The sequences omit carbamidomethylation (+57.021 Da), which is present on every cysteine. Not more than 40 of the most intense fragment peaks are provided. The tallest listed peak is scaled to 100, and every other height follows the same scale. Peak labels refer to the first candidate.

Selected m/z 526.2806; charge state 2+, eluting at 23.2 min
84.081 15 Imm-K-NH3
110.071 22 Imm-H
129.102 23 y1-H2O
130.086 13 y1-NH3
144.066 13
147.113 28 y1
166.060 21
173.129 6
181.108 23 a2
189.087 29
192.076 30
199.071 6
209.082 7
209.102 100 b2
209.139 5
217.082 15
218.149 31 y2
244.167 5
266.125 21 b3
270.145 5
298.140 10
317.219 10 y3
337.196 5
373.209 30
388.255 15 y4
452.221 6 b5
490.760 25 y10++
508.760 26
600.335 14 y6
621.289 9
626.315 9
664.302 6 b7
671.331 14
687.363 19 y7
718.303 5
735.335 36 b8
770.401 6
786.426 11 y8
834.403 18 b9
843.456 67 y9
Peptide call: AHGVSPDAVAK
Assignment confidence: 99%
Alternatives: none close
Elemental formula: C45H74N14O15
Calculated mass: 1050.5458 Da
Protein's organism: Amycolatopsis mediterranei
Observed mass: 1050.547 Da
Residues the ladder does not order: P6-D7

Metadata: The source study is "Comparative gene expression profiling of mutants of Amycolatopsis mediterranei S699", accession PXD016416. The origin of the sample is Amycolatopsis mediterranei S699. Experimental condition: material: cells. Proteins were cut into peptides with trypsin. The mass spectrometer used for acquisition was Q Exactive.